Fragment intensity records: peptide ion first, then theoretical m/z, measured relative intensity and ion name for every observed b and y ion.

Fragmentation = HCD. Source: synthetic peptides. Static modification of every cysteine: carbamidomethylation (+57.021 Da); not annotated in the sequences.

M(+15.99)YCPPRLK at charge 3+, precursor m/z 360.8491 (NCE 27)
147.113  19 "y1", 257.179  10 "y4(2+)", 260.197  5 "y2"
305.705  100 "y5(2+)", 311.106  3 "b2", 385.721  38 "y6(2+)"
416.298  7 "y3", 467.252  5 "y7(2+)", 471.137  3 "b3"
513.351  47 "y4", 610.404  56 "y5"

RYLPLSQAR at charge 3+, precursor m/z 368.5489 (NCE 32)
175.119  49 "y1", 217.132  2 "b3(2+)", 246.156  8 "y2"
265.658  3 "b4(2+)", 320.172  27 "b2", 374.215  9 "y3"
433.256  100 "b3", 461.247  61 "y4", 574.331  13 "y5"
643.393  5 "b5", 671.383  4 "y6"

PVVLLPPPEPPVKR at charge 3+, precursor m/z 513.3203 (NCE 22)
197.128  13 "b2", 296.197  9 "b3", 298.698  14 "y5(2+)"
409.281  14 "b4", 411.745  2 "y7(2+)", 460.272  7 "y8(2+)"
499.335  2 "y4", 508.798  100 "y9(2+)", 522.365  26 "b5"
565.340  13 "y10(2+)", 596.388  11 "y5", 619.418  4 "b6"
621.882  9 "y11(2+)", 671.416  24 "y12(2+)", 720.951  2 "y13(2+)"
725.430  1 "y6", 822.483  11 "y7", 919.536  4 "y8"
942.566  2 "b9", 1016.589  2 "y9"

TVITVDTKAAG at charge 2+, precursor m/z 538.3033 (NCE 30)
147.076  3 "y2", 201.123  100 "b2", 314.207  15 "b3"
331.179  1 "y7(2+)", 346.208  9 "y4", 381.703  2 "y8(2+)"
415.255  7 "b4", 429.750  3 "b8(2+)", 438.245  9 "y9(2+)"
447.256  17 "y5", 562.283  26 "y6", 661.352  33 "y7"
762.399  50 "y8", 858.493  2 "b8", 875.483  41 "y9"
929.530  3 "b9"

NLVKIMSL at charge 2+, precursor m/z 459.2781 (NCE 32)
132.102  68 "y1", 219.134  78 "y2", 228.134  69 "b2"
327.203  34 "b3", 350.174  21 "y3", 568.382  27 "b5"
591.353  100 "y5", 690.422  91 "y6"

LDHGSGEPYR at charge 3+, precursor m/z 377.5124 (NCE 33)
175.119  50 "y1", 218.121  36 "y3(2+)", 338.182  54 "y2"
366.177  11 "b3", 423.199  5 "b4", 435.235  100 "y3"
451.709  2 "y8(2+)", 510.231  12 "b5", 567.252  19 "b6"
621.299  2 "y5", 696.295  3 "b7", 708.331  1 "y6"
765.353  4 "y7"

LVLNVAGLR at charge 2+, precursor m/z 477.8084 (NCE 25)
175.119  2 "y1", 213.160  49 "b2", 326.244  6 "b3"
345.224  12 "y3", 371.732  12 "y7(2+)", 416.262  36 "y4"
421.266  2 "y8(2+)", 440.287  5 "b4", 515.330  18 "y5"
539.355  4 "b5", 629.373  41 "y6", 742.457  100 "y7"
841.525  6 "y8"